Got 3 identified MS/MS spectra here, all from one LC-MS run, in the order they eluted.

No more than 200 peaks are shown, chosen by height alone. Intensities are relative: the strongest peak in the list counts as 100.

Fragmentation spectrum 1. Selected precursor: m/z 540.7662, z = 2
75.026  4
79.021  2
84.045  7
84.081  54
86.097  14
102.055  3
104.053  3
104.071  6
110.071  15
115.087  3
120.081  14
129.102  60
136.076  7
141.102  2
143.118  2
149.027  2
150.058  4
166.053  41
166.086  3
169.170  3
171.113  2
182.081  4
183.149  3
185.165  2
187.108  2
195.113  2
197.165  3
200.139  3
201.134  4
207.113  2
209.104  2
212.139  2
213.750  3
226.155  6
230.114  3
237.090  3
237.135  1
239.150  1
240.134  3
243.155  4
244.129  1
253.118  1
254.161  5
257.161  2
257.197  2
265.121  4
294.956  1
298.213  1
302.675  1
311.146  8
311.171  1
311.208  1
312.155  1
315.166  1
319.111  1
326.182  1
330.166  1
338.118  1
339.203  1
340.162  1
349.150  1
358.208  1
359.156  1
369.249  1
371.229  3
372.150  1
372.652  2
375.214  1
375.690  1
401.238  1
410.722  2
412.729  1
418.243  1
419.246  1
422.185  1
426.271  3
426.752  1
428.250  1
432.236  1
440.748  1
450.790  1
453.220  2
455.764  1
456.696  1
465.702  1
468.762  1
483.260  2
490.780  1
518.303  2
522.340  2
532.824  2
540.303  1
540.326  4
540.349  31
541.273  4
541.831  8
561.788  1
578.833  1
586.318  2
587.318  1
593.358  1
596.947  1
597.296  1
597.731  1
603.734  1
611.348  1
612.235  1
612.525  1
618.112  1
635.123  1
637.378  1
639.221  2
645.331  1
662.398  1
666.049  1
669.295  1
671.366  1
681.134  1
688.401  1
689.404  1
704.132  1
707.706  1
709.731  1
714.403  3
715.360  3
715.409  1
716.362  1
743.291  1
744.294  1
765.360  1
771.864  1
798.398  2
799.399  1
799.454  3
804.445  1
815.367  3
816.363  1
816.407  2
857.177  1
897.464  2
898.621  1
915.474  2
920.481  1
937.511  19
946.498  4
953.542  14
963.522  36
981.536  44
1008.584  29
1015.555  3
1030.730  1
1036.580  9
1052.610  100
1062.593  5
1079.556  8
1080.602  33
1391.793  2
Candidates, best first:
1. KQTEVETVM[Oxidation], 0.90
PTMs: oxidation on M9; Calculated monoisotopic mass: 1079.5169 Da; Mass error: +0.9 ppm; From protein: Bystin (BYSL, Q13895); Protein's organism: Homo sapiens; Residues whose order the peaks leave open: K1-Q2
Matched peaks:
| m/z | ion |
|---|---|
| 84.081 | imm. K-NH3 |
| 166.053 | y1 |
| 84.045 | imm. E-H2O |
| 265.121 | y2 |
| 102.055 | imm. E |
| 240.134 | b2-NH3 |
| 715.360 | b6 |
| 104.053 | imm. M |
| 798.398 | b7-H2O |
| 586.318 | b5 |
| 816.407 | b7 |
| 257.161 | b2 |
| 915.474 | b8 |
| 897.464 | b8-H2O |
| 239.150 | b2-H2O |
| 244.129 | b4^2 |
| 358.208 | b3 |
| 587.318 | b5 iso1 |
| 716.362 | b6 iso1 |
| 799.399 | b7-H2O iso1 |

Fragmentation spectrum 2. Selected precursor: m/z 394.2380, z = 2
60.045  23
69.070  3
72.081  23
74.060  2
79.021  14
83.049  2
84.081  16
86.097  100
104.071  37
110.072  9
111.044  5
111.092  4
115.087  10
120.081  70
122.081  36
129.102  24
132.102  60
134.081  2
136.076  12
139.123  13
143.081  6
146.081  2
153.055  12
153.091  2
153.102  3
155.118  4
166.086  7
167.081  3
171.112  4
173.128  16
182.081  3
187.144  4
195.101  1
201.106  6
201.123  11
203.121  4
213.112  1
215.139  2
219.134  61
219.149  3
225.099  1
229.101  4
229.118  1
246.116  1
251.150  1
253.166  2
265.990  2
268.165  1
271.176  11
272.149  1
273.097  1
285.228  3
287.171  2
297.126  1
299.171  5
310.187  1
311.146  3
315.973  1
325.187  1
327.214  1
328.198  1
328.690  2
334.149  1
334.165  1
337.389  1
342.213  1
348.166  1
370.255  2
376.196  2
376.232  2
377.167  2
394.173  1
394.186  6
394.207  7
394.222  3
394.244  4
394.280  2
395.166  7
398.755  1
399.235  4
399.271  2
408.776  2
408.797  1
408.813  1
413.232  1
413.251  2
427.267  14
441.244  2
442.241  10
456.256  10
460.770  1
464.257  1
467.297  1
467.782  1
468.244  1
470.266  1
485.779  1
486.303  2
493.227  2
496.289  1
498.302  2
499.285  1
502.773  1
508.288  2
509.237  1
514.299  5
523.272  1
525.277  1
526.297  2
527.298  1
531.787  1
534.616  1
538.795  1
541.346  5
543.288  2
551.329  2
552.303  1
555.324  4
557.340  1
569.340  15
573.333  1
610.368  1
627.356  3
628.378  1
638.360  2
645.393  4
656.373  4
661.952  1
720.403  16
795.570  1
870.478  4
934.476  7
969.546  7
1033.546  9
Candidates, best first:
1. AAKGAGISL, 0.95
PTMs: none; Calculated monoisotopic mass: 786.4600 Da; Mass error: +1.9 ppm; From protein: ATP-binding cassette sub-family D member 2 (ABCD2, Q9UBJ2); Protein's organism: Homo sapiens; Residues whose order the peaks leave open: none
Matched peaks:
| m/z | ion |
|---|---|
| 86.097 | imm. L/I |
| 219.134 | y2 |
| 132.102 | y1 |
| 60.045 | imm. S |
| 84.081 | imm. K-NH3 |
| 569.340 | b7 |
| 271.176 | b3 |
| 201.123 | y2-H2O |
| 115.087 | a2 |
| 456.256 | b6 |
| 143.081 | b2 |
| 541.346 | a7 |
| 299.171 | int(GAGI) |
| 399.235 | b5 |
| 645.393 | y7 |
| 656.373 | b8 |
| 638.360 | b8-H2O |
| 328.690 | b8^2 |
| 253.166 | b3-H2O |
| 551.329 | b7-H2O |
| 628.378 | a8 |
| 310.187 | b4-H2O |
| 499.285 | y6-H2O |
| 328.198 | b4 |

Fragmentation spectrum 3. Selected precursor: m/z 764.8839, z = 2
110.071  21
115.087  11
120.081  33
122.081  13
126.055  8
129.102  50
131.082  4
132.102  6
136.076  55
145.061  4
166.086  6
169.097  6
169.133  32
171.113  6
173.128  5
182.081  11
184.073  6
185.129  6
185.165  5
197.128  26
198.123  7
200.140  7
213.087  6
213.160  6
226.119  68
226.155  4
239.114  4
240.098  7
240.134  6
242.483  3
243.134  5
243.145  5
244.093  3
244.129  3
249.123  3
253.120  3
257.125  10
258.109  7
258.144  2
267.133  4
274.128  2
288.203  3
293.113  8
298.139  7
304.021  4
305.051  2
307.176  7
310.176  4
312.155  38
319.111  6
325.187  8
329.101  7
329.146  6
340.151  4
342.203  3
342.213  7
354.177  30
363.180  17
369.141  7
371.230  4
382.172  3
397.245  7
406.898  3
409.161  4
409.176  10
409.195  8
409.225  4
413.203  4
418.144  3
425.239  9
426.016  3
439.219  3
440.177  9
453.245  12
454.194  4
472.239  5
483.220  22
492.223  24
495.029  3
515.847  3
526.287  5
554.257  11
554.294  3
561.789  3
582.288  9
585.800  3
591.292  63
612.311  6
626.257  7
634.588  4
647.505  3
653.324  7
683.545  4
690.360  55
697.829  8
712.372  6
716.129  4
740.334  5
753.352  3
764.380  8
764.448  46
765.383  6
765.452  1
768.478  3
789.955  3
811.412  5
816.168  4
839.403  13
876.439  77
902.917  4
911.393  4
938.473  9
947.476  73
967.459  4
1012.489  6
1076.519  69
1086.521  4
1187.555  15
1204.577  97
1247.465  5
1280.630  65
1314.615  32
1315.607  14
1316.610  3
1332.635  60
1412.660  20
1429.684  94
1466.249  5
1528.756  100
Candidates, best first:
1. VPQQEAWVVERMG, 0.99
PTMs: none; Calculated monoisotopic mass: 1527.7504 Da; Mass error: +1.9 ppm; From protein: Stomatin-like protein 2, mitochondrial (STOML2, Q9UJZ1); Protein's organism: Homo sapiens; Residues whose order the peaks leave open: R11-G13
Matched peaks:
| m/z | ion |
|---|---|
| 1528.756 | prec |
| 1204.577 | y10 |
| 1429.684 | y12 |
| 876.439 | y7 |
| 947.476 | y8 |
| 1076.519 | y9 |
| 226.119 | int(PQ) |
| 591.292 | y5 |
| 1332.635 | y11 |
| 690.360 | y6 |
| 1314.615 | y11-H2O |
| 169.133 | a2 |
| 354.177 | int(PQQ) |
| 197.128 | b2 |
| 492.223 | y4 |
| 483.220 | int(PQQE) |
| 1412.660 | y12-NH3 |
| 363.180 | y3 |
| 1187.555 | y10-NH3 |
| 1315.607 | y11-H2O iso1 |
| 839.403 | b7 |
| 453.245 | b4 |
| 554.257 | int(PQQEA) |
| 257.125 | int(QQ) |
| 582.288 | b5 |
| 938.473 | b8 |
| 325.187 | b3 |
| 198.123 | int(PQ-CO) |
| 653.324 | b6 |
| 240.098 | int(QE-H2O) |
| 307.176 | b3-H2O |
| 258.109 | int(QE) |
| 329.146 | int(QEA) |
| 811.412 | a7 |
| 740.334 | int(PQQEAW) |
| 554.294 | a5 |
| 1316.610 | y11-H2O iso2 |

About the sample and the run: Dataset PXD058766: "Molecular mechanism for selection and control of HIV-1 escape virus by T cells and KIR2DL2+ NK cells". The study covers Homo sapiens and Human immunodeficiency virus 1. Sample conditions: strain: CD4.221-C*12:02; material: B lymphoblastoid cells; treatment: HIV-1 NL4-3 PolV472A infection; genotype: virus Pol V472A mutant; time: 3 days post infection; extract: HLA class I peptides (W6/32 immunoprecipitation); fraction: odd fraction pool. No digest: the peptides were measured without adding a protease. The instrument in this experiment was Q Exactive HF.